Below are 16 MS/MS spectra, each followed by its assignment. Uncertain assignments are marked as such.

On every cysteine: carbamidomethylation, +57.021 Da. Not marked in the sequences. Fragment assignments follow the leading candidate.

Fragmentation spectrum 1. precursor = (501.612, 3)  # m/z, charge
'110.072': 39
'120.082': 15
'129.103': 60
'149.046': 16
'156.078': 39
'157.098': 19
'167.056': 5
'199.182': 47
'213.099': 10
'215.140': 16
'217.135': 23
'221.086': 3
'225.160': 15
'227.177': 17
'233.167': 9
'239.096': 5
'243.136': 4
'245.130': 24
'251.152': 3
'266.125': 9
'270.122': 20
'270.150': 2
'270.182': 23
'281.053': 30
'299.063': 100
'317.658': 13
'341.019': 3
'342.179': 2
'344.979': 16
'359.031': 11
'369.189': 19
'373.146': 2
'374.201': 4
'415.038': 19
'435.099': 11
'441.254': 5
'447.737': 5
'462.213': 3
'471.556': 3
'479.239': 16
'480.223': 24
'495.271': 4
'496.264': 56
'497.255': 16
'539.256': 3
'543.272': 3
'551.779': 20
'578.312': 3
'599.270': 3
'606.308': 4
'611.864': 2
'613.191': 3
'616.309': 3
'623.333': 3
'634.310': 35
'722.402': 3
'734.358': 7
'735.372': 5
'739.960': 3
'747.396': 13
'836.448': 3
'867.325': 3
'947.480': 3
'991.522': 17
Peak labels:
156.078: y(1) +H
213.099: y(2) +G
270.122: y(3) +G
369.189: y(4) +V
497.255: y(5) +Q
634.310: y(6) +H
317.658: y(6)²⁺
747.396: y(7) +I
374.201: y(7)²⁺
447.737: y(8)²⁺ +F
991.522: y(9) +P
496.264: y(9)²⁺
157.098: b(2) +GV
270.182: b(3) +L
480.223: y(5)-NH3
551.779: y(10)-H2O²⁺
129.103: a(2)
199.182: internal LL-CO
215.140: internal LE-CO
217.135: internal PF-CO
227.177: internal LL
243.136: internal LE
245.130: internal PF
251.152: internal IH
266.125: internal HQ
342.179: internal QVGG
495.271: internal PFIH
623.333: internal PFIHQ
722.402: internal PFIHQV
110.072: immonium H
120.082: immonium F
Candidate: GVLLEPFIHQVGGH
How sure: confident

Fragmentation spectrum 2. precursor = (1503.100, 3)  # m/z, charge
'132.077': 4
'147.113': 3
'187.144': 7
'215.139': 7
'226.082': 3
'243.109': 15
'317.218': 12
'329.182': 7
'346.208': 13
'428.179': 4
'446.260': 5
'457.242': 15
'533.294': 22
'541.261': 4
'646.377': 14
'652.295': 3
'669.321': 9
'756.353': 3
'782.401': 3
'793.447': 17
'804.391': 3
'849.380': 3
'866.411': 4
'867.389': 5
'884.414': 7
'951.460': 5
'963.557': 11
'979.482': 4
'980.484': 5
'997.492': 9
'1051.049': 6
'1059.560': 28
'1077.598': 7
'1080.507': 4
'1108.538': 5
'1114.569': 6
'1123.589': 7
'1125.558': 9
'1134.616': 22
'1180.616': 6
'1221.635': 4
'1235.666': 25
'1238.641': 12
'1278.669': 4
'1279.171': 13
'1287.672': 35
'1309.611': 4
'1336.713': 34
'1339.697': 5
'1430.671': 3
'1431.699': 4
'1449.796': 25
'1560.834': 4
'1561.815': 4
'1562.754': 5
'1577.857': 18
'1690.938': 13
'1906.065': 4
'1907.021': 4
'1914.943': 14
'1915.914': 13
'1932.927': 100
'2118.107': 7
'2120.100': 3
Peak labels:
147.113: y(1) +K
317.218: y(3) +GL
446.260: y(4) +E
533.294: y(5) +S
646.377: y(6) +L
793.447: y(7) +F
963.557: y(9) +GL
1077.598: y(10) +N
1134.616: y(11) +G
1235.666: y(12) +T
1336.713: y(13) +T
1449.796: y(14) +L
1577.857: y(15) +Q
1690.938: y(16) +L
2118.107: y(20)
1059.560: y(20)²⁺
1123.589: y(21)²⁺ +Q
1180.616: y(22)²⁺ +N
1287.672: y(24)²⁺ +TL
1560.834: y(15)-NH3
1051.049: y(20)-NH3²⁺
1278.669: y(24)-H2O²⁺
1279.171: y(24)-NH3²⁺
187.144: internal TL-CO
215.139: internal TL
243.109: internal NQ
329.182: internal TLN
428.179: internal QPDS
457.242: internal TLNQ
541.261: internal PDSQL
669.321: internal PDSQLQ
Candidate: [+43.0058]-EIPEAQIHEGFQELLRTLNQPDSQLQLTTGNGLFLSEGLK
How sure: probable

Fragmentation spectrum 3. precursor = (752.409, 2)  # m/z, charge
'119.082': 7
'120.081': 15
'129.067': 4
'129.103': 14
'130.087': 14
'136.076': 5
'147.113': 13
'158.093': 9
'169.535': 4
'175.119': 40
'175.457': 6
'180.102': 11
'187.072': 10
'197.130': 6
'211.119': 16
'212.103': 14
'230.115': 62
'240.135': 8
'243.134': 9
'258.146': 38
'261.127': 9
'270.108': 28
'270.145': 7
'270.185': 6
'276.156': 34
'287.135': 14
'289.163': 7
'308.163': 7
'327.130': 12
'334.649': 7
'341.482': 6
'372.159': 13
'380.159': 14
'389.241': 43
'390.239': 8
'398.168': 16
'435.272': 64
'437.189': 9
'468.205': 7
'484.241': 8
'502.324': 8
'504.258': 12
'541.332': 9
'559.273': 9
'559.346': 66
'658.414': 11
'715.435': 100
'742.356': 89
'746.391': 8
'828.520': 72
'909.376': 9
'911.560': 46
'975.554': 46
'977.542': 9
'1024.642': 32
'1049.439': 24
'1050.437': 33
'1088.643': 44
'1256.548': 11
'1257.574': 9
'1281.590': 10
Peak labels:
147.113: y(1) +K
276.156: y(2) +E
389.241: y(3) +I
502.324: y(4) +L
559.346: y(5) +G
658.414: y(6) +V
715.435: y(7) +G
828.520: y(8) +L
975.554: y(9) +M[+15.9949]
1088.643: y(10) +L
187.072: b(2) +AD
129.103: y(1)-H2O
130.087: y(1)-NH3
258.146: y(2)-H2O
541.332: y(5)-H2O
911.560: y(9)-CH4SO
1024.642: y(10)-CH4SO
270.108: b(3)-H2O
398.168: b(4)-H2O
212.103: internal TQ-H2O
230.115: internal TQ
243.134: internal IE
261.127: internal LM[+15.9949]
Candidate: ADTQLM[+15.9949]LGVGLIEK
How sure: confident

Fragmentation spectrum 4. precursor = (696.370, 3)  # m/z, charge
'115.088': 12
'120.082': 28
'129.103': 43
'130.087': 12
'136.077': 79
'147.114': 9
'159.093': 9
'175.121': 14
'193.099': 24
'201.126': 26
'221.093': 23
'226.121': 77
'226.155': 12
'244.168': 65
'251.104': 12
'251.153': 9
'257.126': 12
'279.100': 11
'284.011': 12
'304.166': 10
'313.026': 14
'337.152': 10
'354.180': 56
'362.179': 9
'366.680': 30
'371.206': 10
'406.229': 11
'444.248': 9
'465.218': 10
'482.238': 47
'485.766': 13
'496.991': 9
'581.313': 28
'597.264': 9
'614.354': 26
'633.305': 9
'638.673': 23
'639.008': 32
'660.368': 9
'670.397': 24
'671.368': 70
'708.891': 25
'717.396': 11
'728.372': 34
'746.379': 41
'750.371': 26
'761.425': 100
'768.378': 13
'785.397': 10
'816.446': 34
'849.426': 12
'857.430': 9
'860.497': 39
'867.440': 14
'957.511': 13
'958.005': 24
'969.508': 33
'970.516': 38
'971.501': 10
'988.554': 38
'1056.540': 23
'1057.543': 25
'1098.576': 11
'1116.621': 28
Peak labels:
147.114: y(1) +K
244.168: y(2) +P
444.248: y(4) +AE
614.354: y(6) +GL
761.425: y(7) +F
860.497: y(8) +V
988.554: y(9) +Q
1116.621: y(10) +Q
671.368: y(12)²⁺ +PQ
362.179: b(3) +ITM[+15.9949]
746.379: b(7)
971.501: b(9) +PQ
129.103: y(1)-H2O
130.087: y(1)-NH3
226.155: y(2)-H2O
728.372: b(7)-H2O
304.166: internal VFG
354.180: internal PQQ
482.238: internal PQQQ
581.313: internal PQQQV
120.082: immonium F
Candidate: ITM[+15.9949]PTSVPQQQVFGLAEPK
How sure: confident

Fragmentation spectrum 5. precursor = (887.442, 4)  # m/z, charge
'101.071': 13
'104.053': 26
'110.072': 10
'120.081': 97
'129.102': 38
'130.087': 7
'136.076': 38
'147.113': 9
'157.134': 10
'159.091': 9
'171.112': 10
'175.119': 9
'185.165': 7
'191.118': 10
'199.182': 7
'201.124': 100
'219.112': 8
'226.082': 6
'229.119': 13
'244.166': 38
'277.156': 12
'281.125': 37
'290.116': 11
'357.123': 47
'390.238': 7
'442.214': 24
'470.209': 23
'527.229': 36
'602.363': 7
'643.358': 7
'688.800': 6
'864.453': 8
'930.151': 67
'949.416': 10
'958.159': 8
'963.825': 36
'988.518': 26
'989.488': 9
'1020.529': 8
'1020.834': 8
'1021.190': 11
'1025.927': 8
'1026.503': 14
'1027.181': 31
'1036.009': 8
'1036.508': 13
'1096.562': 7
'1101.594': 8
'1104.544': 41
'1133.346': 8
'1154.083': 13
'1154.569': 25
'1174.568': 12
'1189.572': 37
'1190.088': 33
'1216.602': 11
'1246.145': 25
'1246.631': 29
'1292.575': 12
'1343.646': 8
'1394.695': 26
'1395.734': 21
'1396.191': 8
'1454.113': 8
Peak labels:
175.119: y(1) +R
602.363: y(5)
1036.009: y(16)²⁺
1104.544: y(17)²⁺ +H
1154.083: y(18)²⁺ +V
1189.572: y(19)²⁺ +A
1246.145: y(20)²⁺ +I
1394.695: y(23)²⁺ +PTV
930.151: y(23)³⁺
963.825: y(24)³⁺ +T
1026.503: y(26)³⁺ +GM
226.082: b(2) +[-17.0265]-QN
357.123: b(3) +M
470.209: b(4) +I
527.229: b(5) +G
442.214: a(4)
171.112: internal IG
201.124: internal TV
229.119: internal LD
277.156: internal YL
290.116: internal GMT
101.071: immonium Q
104.053: immonium M
110.072: immonium H
120.081: immonium F
136.076: immonium Y
159.091: immonium W
1036.508: y(16)²⁺ isotope
Candidate: [-17.0265]-QNMIGMTPTVIAVHYLDETEQWEKFGLEKR
How sure: probable

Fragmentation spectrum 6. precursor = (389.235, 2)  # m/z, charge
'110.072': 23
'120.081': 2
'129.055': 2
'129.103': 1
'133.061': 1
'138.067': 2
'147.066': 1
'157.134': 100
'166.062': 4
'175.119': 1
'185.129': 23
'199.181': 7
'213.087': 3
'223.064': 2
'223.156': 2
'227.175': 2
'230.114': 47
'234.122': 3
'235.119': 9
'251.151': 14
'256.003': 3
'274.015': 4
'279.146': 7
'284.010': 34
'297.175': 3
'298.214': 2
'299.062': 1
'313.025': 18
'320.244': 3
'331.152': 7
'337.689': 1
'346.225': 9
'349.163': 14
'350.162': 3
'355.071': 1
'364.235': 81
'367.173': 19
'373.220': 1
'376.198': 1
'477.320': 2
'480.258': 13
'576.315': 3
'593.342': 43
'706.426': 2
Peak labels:
133.061: y(1) +N
230.114: y(2) +P
367.173: y(3) +H
480.258: y(4) +I
593.342: y(5) +I
297.175: y(5)²⁺
706.426: y(6) +I
185.129: b(2) +AI
298.214: b(3) +I
213.087: y(2)-NH3
349.163: y(3)-H2O
576.315: y(5)-NH3
157.134: a(2)
199.181: internal II-CO
223.156: internal IH-CO
227.175: internal II
235.119: internal HP
251.151: internal IH
364.235: internal IIH
477.320: internal IIIH
110.072: immonium H
Candidate: AIIIHPN
How sure: confident

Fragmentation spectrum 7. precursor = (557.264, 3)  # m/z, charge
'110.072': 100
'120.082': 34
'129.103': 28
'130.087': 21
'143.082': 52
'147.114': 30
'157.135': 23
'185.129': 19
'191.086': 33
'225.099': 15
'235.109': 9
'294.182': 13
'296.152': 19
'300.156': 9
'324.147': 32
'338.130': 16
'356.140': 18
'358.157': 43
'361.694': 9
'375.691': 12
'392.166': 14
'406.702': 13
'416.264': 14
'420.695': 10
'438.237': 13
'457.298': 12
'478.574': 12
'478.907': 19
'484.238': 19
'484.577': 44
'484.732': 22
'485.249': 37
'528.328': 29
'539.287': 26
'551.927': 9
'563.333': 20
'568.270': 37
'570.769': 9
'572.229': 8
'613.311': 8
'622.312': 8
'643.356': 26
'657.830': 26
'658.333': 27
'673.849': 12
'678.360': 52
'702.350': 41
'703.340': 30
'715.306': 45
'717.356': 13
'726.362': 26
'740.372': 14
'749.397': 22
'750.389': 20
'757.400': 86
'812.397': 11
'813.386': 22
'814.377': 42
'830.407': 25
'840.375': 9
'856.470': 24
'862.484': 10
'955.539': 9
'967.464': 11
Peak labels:
147.114: y(1) +K
294.182: y(2) +F
438.237: y(4) +GS
539.287: y(5) +T
702.350: y(6) +Y
830.407: y(7) +Q
967.464: y(8) +H
484.238: y(8)²⁺
657.830: y(11)²⁺ +SFL
726.362: y(12)²⁺ +H
484.577: y(12)³⁺
356.140: b(3) +SMH
420.695: b(7)²⁺
484.732: b(8)²⁺ +Q
129.103: y(1)-H2O
130.087: y(1)-NH3
812.397: y(7)-H2O
813.386: y(7)-NH3
406.702: y(7)-H2O²⁺
717.356: y(12)-H2O²⁺
338.130: b(3)-H2O
572.229: b(5)-H2O
191.086: a(2)
110.072: immonium H
120.082: immonium F
658.333: y(11)²⁺ isotope
Candidate: SMHSFLHQYTGSFK
How sure: probable

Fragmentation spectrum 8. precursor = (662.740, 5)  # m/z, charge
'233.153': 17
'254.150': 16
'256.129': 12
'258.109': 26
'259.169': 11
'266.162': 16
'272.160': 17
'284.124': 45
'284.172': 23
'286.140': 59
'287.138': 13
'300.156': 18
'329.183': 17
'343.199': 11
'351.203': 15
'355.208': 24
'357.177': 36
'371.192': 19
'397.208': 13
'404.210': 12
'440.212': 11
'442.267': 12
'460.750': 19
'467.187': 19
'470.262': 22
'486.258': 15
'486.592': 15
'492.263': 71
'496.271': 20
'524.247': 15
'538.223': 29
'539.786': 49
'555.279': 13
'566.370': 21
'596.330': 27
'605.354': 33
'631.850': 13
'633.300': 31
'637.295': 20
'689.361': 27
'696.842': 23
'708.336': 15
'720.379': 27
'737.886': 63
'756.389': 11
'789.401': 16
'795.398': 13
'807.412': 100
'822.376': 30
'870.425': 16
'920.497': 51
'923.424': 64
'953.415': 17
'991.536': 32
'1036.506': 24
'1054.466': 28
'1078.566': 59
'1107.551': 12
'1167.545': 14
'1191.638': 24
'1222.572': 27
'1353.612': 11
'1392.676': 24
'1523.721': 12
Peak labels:
284.172: y(2) +HK
355.208: y(3) +A
492.263: y(4) +H
605.354: y(5) +L
720.379: y(6) +D
807.412: y(7) +S
404.210: y(7)²⁺
920.497: y(8) +L
460.750: y(8)²⁺
991.536: y(9) +A
496.271: y(9)²⁺
1078.566: y(10) +S
539.786: y(10)²⁺
596.330: y(11)²⁺ +L
631.850: y(12)²⁺ +A
266.162: y(2)-H2O
789.401: y(7)-H2O
254.150: internal ALS-H2O
258.109: internal ADA
272.160: internal ALS
286.140: internal VAD
287.138: internal TNA
300.156: internal DAL
329.183: internal LTN
343.199: internal ALSA
357.177: internal VADA
371.192: internal ADAL
467.187: internal HVDD
Candidate: GKKVADALTNAVAHVDDMPNALSALSDLHAHK
How sure: probable

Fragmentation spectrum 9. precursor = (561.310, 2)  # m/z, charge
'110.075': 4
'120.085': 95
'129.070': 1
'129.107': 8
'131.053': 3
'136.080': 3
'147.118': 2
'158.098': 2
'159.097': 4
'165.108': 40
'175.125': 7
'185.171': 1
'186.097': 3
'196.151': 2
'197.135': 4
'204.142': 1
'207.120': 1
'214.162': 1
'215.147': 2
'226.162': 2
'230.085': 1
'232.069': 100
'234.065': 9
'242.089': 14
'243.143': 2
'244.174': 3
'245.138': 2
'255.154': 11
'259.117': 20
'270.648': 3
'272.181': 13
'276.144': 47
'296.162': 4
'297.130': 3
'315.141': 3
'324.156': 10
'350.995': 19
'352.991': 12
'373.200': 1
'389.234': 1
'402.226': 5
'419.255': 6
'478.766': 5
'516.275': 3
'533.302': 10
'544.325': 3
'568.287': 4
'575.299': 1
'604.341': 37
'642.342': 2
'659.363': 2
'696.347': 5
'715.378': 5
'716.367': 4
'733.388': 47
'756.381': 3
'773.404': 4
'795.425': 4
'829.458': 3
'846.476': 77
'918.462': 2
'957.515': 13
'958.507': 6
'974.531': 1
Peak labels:
389.234: y(3) +IEK
733.388: b(6)
846.476: b(7) +I
715.378: b(6)-H2O
716.367: b(6)-NH3
829.458: b(7)-NH3
957.515: b(8)-H2O
958.507: b(8)-NH3
Candidate: M[+15.9949]KLESKIEK
How sure: possible

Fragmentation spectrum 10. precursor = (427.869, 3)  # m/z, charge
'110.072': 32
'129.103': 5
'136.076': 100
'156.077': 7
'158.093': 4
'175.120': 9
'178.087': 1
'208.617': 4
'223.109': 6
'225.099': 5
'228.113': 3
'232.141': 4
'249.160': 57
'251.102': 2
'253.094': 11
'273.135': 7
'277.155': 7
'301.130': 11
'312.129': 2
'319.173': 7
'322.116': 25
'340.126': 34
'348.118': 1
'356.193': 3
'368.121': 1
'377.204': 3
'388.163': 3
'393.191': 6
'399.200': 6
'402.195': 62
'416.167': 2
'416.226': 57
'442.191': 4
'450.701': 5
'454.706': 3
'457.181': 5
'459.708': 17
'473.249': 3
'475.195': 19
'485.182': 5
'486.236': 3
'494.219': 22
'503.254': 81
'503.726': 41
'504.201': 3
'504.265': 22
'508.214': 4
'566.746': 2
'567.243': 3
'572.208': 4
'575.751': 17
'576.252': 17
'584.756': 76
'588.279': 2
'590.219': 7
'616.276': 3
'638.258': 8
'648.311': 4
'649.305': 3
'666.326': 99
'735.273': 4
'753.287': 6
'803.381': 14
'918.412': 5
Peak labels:
175.120: y(1) +R
232.141: y(2) +G
319.173: y(3) +S
416.226: y(4) +P
208.617: y(4)²⁺
503.254: y(5) +S
666.326: y(6) +Y
803.381: y(7) +H
402.195: y(7)²⁺
918.412: y(8) +D
459.708: y(8)²⁺
584.756: y(10)²⁺ +YS
277.155: b(2) +LY
616.276: b(5) +SDH
158.093: y(1)-NH3
399.200: y(4)-NH3
486.236: y(5)-NH3
648.311: y(6)-H2O
393.191: y(7)-H2O²⁺
450.701: y(8)-H2O²⁺
494.219: y(9)-H2O²⁺
575.751: y(10)-H2O²⁺
249.160: a(2)
588.279: a(5)
223.109: internal YS-CO
225.099: internal DH-CO
251.102: internal YS
253.094: internal DH
273.135: internal HY-CO
301.130: internal HY
322.116: internal SDH-H2O
340.126: internal SDH
388.163: internal HYS
110.072: immonium H
136.076: immonium Y
576.252: y(10)-H2O²⁺ isotope
Candidate: LYSDHYSPSGR
How sure: confident

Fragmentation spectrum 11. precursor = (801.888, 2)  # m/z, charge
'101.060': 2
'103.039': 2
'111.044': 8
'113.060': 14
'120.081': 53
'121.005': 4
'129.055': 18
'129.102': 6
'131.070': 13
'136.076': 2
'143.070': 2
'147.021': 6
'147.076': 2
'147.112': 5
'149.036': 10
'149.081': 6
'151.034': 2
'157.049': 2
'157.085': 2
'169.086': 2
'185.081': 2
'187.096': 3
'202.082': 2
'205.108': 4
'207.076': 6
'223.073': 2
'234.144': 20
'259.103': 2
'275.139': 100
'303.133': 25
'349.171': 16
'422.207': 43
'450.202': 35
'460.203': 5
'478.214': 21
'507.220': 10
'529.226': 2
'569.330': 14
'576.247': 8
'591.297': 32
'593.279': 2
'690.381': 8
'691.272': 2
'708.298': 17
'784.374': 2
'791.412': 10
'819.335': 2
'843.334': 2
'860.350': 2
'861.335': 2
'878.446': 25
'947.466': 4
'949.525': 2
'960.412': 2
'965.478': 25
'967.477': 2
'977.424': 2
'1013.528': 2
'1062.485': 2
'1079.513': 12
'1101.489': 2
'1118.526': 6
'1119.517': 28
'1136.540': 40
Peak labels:
147.112: y(1) +K
234.144: y(2) +S
349.171: y(3) +D
478.214: y(4) +E
591.297: y(5) +L
791.412: y(7) +TV
878.446: y(8) +S
965.478: y(9) +S
1079.513: y(10) +N
1136.540: y(11) +G
207.076: b(1) +[+43.0058]-Y
129.102: y(1)-H2O
460.203: y(4)-H2O
947.466: y(9)-H2O
1062.485: y(10)-NH3
1118.526: y(11)-H2O
1119.517: y(11)-NH3
708.298: b(6)-NH3
202.082: internal NS
259.103: internal GNS
120.081: immonium F
136.076: immonium Y
Candidate: [+43.0058]-YLFGNSSTVLEDSK
How sure: confident

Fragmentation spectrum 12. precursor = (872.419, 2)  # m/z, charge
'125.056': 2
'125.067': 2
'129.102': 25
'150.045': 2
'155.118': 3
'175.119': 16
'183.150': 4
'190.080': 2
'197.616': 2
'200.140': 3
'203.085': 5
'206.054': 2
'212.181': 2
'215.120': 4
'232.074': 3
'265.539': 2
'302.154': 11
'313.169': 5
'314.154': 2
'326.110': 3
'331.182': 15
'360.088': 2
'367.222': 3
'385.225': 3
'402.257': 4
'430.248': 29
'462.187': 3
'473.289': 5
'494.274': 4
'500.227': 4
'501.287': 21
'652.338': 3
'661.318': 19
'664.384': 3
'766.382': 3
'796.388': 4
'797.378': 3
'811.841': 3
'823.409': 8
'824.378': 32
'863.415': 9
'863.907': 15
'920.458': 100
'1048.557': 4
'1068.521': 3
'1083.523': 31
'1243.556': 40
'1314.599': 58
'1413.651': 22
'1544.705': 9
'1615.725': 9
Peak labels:
175.119: y(1) +R
494.274: y(4) +GYV
652.338: y(6) +GT
766.382: y(7) +N
823.409: y(8) +G
920.458: y(9) +P
1083.523: y(10) +Y
1243.556: y(11) +C
1314.599: y(12) +A
1413.651: y(13) +V
1544.705: y(14) +M
1615.725: y(15) +A
200.140: b(2) +KA
331.182: b(3) +M
430.248: b(4) +V
501.287: b(5) +A
661.318: b(6) +C
824.378: b(7) +Y
313.169: b(3)-H2O
314.154: b(3)-NH3
402.257: a(4)
473.289: a(5)
796.388: a(7)
863.415: precursor-H2O²⁺
863.907: precursor-NH3²⁺
203.085: internal AM
232.074: internal AC
302.154: internal AMV
462.187: internal MVAC
Candidate: KAMVACYPGNGTGYVR
How sure: confident

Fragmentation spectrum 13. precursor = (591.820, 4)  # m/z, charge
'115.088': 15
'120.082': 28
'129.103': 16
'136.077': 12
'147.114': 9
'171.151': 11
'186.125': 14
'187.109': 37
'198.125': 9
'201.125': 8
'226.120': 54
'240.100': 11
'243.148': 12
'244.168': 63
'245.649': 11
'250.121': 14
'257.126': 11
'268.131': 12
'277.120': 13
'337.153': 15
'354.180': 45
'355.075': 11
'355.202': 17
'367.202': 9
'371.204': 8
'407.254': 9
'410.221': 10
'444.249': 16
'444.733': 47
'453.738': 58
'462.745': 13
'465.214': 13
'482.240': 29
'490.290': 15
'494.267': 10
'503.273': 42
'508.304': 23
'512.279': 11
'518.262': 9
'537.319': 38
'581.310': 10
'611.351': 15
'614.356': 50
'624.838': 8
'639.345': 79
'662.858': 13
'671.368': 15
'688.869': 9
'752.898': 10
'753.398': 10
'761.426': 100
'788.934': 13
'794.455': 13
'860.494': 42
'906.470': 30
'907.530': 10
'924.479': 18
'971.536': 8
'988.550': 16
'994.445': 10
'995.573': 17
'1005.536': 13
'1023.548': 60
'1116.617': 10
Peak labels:
147.114: y(1) +K
244.168: y(2) +P
187.109: y(3)²⁺ +E
444.249: y(4) +A
614.356: y(6) +GL
761.426: y(7) +F
860.494: y(8) +V
988.550: y(9) +Q
1116.617: y(10) +Q
671.368: y(12)²⁺ +PQ
407.254: b(3) +RHI
508.304: b(4) +T
639.345: b(5) +M
924.479: b(8) +PTS
462.745: b(8)²⁺
1023.548: b(9) +V
512.279: b(9)²⁺
624.838: b(11)²⁺ +PQ
688.869: b(12)²⁺ +Q
752.898: b(13)²⁺ +Q
129.103: y(1)-H2O
355.202: y(3)-H2O
971.536: y(9)-NH3
662.858: y(12)-NH3²⁺
490.290: b(4)-H2O
245.649: b(4)-H2O²⁺
410.221: b(7)-H2O²⁺
906.470: b(8)-H2O
453.738: b(8)-H2O²⁺
1005.536: b(9)-H2O
503.273: b(9)-H2O²⁺
611.351: a(5)
198.125: internal PQ-CO
226.120: internal PQ
257.126: internal QQ
354.180: internal PQQ
482.240: internal PQQQ
581.310: internal PQQQV
120.082: immonium F
753.398: b(13)²⁺ isotope
Candidate: RHITMPTSVPQQQVFGLAEPK
How sure: confident

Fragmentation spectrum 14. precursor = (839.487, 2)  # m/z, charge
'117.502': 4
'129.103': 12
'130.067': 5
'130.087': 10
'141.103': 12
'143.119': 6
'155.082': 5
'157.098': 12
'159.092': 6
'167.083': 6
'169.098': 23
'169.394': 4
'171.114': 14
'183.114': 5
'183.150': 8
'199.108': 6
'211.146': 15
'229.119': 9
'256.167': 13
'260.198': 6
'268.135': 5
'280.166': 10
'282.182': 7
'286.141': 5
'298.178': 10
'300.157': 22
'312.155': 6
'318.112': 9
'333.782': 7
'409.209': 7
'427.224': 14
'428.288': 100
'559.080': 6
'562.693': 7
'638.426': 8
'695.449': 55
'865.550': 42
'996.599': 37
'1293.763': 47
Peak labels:
260.198: y(2) +IK
428.288: y(4) +PA
638.426: y(6) +PI
695.449: y(7) +G
865.550: y(9) +GI
996.599: y(10) +M
1293.763: y(13) +PSI
157.098: b(2) +VG
256.167: b(3) +V
130.087: y(1)-NH3
129.103: a(2)
141.103: internal PA-CO
143.119: internal GI-CO
155.082: internal GP
169.098: internal PA
171.114: internal GI
183.150: internal PI-CO
211.146: internal PI
229.119: internal VE
280.166: internal PSI-H2O
282.182: internal IPA
286.141: internal GVE
298.178: internal PSI
Candidate: VGVEPSIMGIGPIPAIK
How sure: confident

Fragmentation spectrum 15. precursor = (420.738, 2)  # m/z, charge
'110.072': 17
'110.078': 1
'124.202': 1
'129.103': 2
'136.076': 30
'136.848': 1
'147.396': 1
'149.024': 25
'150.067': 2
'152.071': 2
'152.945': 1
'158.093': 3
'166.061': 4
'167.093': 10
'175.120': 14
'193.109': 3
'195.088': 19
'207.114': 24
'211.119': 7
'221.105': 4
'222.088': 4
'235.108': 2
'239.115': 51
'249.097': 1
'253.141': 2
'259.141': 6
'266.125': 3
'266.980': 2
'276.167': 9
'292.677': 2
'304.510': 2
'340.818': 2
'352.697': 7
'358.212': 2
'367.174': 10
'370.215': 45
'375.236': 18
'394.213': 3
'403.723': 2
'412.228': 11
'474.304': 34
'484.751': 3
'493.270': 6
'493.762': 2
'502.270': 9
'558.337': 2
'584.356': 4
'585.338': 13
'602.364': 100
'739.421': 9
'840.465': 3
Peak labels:
175.120: y(1) +R
276.167: y(2) +T
375.236: y(3) +V
474.304: y(4) +V
602.364: y(5) +Q
739.421: y(6) +H
370.215: y(6)²⁺
239.115: b(2) +TH
367.174: b(3) +Q
158.093: y(1)-NH3
259.141: y(2)-NH3
358.212: y(3)-NH3
584.356: y(5)-H2O
585.338: y(5)-NH3
292.677: y(5)-H2O²⁺
221.105: b(2)-H2O
211.119: a(2)
412.228: precursor-NH3²⁺
266.125: internal HQ
110.072: immonium H
Candidate: THQVVTR
How sure: confident

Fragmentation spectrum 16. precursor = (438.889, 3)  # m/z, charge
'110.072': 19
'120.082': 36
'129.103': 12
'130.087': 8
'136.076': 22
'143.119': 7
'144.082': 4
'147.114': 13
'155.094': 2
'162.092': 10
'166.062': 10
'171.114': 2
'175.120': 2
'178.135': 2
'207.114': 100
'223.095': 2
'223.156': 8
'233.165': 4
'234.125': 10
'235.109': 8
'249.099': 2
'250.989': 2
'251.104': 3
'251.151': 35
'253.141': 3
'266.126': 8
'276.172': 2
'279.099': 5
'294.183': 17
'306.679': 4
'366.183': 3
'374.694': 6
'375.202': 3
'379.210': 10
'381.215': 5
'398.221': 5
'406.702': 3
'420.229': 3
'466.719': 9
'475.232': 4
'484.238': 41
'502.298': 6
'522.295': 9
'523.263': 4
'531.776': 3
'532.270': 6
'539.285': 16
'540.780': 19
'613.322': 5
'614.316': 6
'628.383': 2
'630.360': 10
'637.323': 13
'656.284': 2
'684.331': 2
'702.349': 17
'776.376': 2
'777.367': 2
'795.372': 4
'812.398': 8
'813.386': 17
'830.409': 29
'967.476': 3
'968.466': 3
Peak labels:
147.114: y(1) +K
294.183: y(2) +F
381.215: y(3) +S
539.285: y(5) +TG
702.349: y(6) +Y
830.409: y(7) +Q
967.476: y(8) +H
484.238: y(8)²⁺
540.780: y(9)²⁺ +L
614.316: y(10)²⁺ +F
235.109: b(2) +SF
776.376: b(6)
129.103: y(1)-H2O
130.087: y(1)-NH3
276.172: y(2)-H2O
420.229: y(4)-H2O
812.398: y(7)-H2O
813.386: y(7)-NH3
406.702: y(7)-H2O²⁺
475.232: y(8)-H2O²⁺
531.776: y(9)-H2O²⁺
532.270: y(9)-NH3²⁺
234.125: b(4)-H2O²⁺
207.114: a(2)
223.156: internal LH-CO
251.151: internal LH
266.126: internal HQ
379.210: internal LHQ
398.221: internal FLH
110.072: immonium H
120.082: immonium F
136.076: immonium Y
Candidate: SFLHQYTGSFK
How sure: confident

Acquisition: Sampled organism(s): Homo sapiens. Fragmentation method: HCD.